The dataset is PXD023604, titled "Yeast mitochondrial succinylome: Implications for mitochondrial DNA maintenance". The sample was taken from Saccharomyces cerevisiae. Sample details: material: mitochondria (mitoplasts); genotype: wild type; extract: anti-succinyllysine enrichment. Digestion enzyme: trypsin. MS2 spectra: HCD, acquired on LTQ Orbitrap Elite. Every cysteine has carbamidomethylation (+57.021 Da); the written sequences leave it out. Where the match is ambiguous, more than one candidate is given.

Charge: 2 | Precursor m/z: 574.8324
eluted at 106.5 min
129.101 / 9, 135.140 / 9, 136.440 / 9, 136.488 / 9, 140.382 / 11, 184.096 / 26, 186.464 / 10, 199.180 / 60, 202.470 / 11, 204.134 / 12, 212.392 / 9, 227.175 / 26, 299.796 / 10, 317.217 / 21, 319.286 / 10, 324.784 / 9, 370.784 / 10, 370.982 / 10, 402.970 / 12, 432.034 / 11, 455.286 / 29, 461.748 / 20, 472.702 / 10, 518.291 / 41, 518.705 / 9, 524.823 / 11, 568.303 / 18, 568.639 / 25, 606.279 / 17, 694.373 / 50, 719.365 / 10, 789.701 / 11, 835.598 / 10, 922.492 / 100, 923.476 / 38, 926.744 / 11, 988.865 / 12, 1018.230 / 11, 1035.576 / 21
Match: ILK[Succinyl]YVDIGK [0.99]
Modified residues: succinylation on K3 | Elemental formula: C54H89N11O16 | Precursor error: +1.2 ppm | Intensity explained: 54% | Source protein: Potassium-activated aldehyde dehydrogenase, mitochondrial (ALD4, P46367) | Organism: Saccharomyces cerevisiae
Ion assignments:
129.101 / 9 "y1-H2O", 135.140 / 9 "unassigned", 136.440 / 9 "unassigned", 136.488 / 9 "unassigned", 140.382 / 11 "unassigned", 184.096 / 26 "unassigned", 186.464 / 10 "unassigned", 199.180 / 60 "a2", 202.470 / 11 "unassigned", 204.134 / 12 "y2", 212.392 / 9 "unassigned", 227.175 / 26 "b2", 299.796 / 10 "unassigned", 317.217 / 21 "y3", 319.286 / 10 "unassigned", 324.784 / 9 "unassigned", 370.784 / 10 "unassigned", 370.982 / 10 "unassigned", 402.970 / 12 "unassigned", 432.034 / 11 "unassigned", 455.286 / 29 "b3", 461.748 / 20 "y7²⁺", 472.702 / 10 "unassigned", 518.291 / 41 "y8²⁺", 518.705 / 9 "unassigned", 524.823 / 11 "unassigned", 568.303 / 18 "unassigned", 568.639 / 25 "unassigned", 606.279 / 17 "K[Succinyl]YVD internal", 694.373 / 50 "y6", 719.365 / 10 "unassigned", 789.701 / 11 "unassigned", 835.598 / 10 "unassigned", 922.492 / 100 "y7", 923.476 / 38 "unassigned", 926.744 / 11 "unassigned", 988.865 / 12 "unassigned", 1018.230 / 11 "unassigned", 1035.576 / 21 "y8"